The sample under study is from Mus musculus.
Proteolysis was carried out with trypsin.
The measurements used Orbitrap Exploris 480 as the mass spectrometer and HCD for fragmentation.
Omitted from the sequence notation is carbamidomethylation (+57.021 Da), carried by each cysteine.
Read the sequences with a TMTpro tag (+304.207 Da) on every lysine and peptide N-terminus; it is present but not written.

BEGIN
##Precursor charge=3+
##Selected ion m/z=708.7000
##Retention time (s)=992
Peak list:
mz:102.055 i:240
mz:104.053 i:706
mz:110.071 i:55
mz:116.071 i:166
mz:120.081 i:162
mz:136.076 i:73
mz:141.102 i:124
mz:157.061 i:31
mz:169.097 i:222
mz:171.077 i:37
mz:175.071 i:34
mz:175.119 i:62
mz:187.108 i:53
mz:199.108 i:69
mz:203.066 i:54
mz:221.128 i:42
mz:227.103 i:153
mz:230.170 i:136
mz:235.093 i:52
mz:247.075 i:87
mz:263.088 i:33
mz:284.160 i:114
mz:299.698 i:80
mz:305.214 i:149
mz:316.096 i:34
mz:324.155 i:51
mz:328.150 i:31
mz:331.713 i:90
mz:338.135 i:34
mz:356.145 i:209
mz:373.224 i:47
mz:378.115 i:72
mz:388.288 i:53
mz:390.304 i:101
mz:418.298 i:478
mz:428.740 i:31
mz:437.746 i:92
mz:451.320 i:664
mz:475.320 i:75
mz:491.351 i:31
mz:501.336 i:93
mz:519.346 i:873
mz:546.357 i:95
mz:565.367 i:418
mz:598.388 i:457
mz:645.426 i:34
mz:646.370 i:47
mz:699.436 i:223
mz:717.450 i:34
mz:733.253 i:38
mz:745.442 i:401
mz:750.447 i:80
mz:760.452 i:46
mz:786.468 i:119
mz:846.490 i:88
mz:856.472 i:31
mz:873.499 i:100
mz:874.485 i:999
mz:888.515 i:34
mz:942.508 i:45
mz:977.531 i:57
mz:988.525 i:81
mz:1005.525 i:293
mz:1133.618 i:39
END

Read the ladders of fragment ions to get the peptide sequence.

The precursor appears at m/z 708.7000 with charge 3+; its neutral mass is 2123.078 Da.

In the y series, reading runs from the C-terminus and begins at water plus a proton (19.018):
y1 451.320: +432.302 = K(+304.21)
y2 598.388: +147.068 = F
y3 699.436: +101.048 = T
y4 786.468: +87.032 = S
y5 873.499: +87.031 = S
y6 988.525: +115.026 = D
MH+ - last y ion: 1135.56 = a stretch of undetermined residues

b ladder from the N-terminus, baseline proton = 1.007:
b1 418.298: +417.291 = L/I with the terminal +304.21
b2 519.346: +101.048 = T
b4 745.442: +226.096 = a gap (could be E + P, in either order)
b5 874.485: +129.043 = E
b6 1005.525: +131.040 = M

Joining the ladders at b 1005.525 and y 988.525: 131.04 = M

Sequence with mass gaps: LT[226.096 Da]EMMDSSTFK. L = Leu or Ile.

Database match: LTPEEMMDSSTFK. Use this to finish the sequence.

The gap of 226.096 is PE, calculated 226.095.
Whole peptide: calculated 2123.078 Da, measured 2123.078.

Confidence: 99%
Ions assigned:
874.485 → b(5)
519.346 → b(2)
104.053 → imm(M)
451.320 → y(1)
418.298 → b(1)
598.388 → y(2)
745.442 → b(4)
1005.525 → b(6)
102.055 → imm(E)
699.436 → y(3)
356.145 → internal-PEE
120.081 → imm(F)
227.103 → internal-PE
305.214 → intact tag
786.468 → y(4)
390.304 → a(1)
873.499 → y(5)
501.336 → b(2)-18
846.490 → a(5)
247.075 → internal-MD
988.525 → y(6)
299.698 → y(2)^2
378.115 → internal-MMD
199.108 → internal-TP
977.531 → a(6)
203.066 → internal-DS
235.093 → internal-MM-28
733.253 → internal-PEEMMD
175.071 → internal-SS
717.450 → a(4)
338.135 → internal-PEE-18
263.088 → internal-MM
491.351 → a(2)
856.472 → b(5)-18
428.740 → y(5)-17^2
157.061 → internal-SS-18
328.150 → internal-TPE